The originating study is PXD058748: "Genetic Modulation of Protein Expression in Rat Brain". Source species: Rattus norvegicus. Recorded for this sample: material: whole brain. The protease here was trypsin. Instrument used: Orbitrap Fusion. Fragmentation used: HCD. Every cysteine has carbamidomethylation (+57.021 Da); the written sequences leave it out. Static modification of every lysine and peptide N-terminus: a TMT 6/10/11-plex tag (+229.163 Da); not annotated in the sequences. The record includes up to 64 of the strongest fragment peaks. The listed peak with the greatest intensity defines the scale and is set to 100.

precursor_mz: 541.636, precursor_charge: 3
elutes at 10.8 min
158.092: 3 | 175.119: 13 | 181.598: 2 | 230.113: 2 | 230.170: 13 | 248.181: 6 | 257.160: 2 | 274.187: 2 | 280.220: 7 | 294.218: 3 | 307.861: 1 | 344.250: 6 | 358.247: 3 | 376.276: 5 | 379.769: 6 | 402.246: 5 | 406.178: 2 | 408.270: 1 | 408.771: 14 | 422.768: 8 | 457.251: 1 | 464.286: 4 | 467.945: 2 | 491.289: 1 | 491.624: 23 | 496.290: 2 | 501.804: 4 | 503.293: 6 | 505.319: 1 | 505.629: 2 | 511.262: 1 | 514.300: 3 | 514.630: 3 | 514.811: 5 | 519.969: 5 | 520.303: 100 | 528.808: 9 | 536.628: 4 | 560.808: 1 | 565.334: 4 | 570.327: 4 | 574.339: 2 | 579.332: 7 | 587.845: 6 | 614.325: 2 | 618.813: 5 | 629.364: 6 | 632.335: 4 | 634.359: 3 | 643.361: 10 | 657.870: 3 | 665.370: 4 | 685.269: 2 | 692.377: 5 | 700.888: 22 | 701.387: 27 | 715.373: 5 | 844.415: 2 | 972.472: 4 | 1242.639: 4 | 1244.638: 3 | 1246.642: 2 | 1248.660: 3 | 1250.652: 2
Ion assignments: 175.12: y1 +R, 274.19: y2 +V, 402.25: y3 +Q, 503.29: y4 +T, 632.34: y5 +E, 294.22: b1++ +K, 358.25: b2++ +Q, 422.77: b3++ +E, 496.29: b4++ +M[Oxidation], 560.81: b5++ +E, 158.09: y1-NH3, 257.16: y2-NH3, 614.33: y5-H2O, 715.37: y6-CH4SO, 844.42: y7-CH4SO, 972.47: y8-CH4SO, 520.30: p-CH4SO+++, 230.17: intact tag
ID: KQEM[Oxidation]ETQVR
Estimated confidence: highly likely
Molecular formula: C62[13C]8H121N17[15N]2O22S
Explained intensity: 42%
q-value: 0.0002
Protein: Huntingtin-interacting protein 1-related protein (Hip1r, Q99PW9)
Position in protein: 989-997
Observed mass: 1621.886 Da
Order taken from the database: none